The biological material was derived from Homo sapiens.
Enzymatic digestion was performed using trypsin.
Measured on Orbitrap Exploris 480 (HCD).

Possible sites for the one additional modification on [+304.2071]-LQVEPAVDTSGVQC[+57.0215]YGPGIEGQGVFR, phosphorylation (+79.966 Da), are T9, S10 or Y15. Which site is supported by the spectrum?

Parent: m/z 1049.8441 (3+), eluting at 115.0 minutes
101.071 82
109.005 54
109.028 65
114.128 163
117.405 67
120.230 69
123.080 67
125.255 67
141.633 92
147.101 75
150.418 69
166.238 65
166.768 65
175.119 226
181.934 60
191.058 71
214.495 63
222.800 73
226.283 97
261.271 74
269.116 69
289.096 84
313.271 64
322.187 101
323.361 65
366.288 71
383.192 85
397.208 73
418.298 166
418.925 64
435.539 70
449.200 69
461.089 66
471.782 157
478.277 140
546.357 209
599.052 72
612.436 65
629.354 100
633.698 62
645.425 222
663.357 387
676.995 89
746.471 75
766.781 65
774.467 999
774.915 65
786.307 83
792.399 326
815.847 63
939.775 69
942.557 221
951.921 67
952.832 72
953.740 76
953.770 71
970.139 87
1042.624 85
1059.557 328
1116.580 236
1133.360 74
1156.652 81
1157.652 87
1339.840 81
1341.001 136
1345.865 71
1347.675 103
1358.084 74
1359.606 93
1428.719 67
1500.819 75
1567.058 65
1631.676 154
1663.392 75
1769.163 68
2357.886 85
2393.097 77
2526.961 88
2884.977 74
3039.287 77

The modification is on Y15: [+304.2071]-LQVEPAVDTSGVQC[+57.0215]Y[+79.9663]GPGIEGQGVFR. Y15 fits y12 at 1359.606 and b12 at 1500.819; the alternative, S10, fails to. Modification at Y15 explains y12 at 1359.606 and b12 at 1500.819; modification at T9 does not.

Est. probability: 0.99
Annotated peaks: 101.071 [Q immonium]; 175.119 [y1]; 289.096 [internal QC[+57.0215]]; 322.187 [y2]; 383.192 [internal PAVD]; 397.208 [internal VEPA]; 418.298 [b1]; 461.089 [internal C[+57.0215]Y[+79.9663]G]; 478.277 [y4]; 546.357 [b2]; 645.425 [b3]; 663.357 [y6]; 746.471 [a4]; 774.467 [b4]; 792.399 [y7]; 942.557 [b6]; 1059.557 [y10]; 1116.580 [y11]; 1156.652 [b8]; 1157.652 [b8 13C]; 1359.606 [y12]; 1500.819 [b12]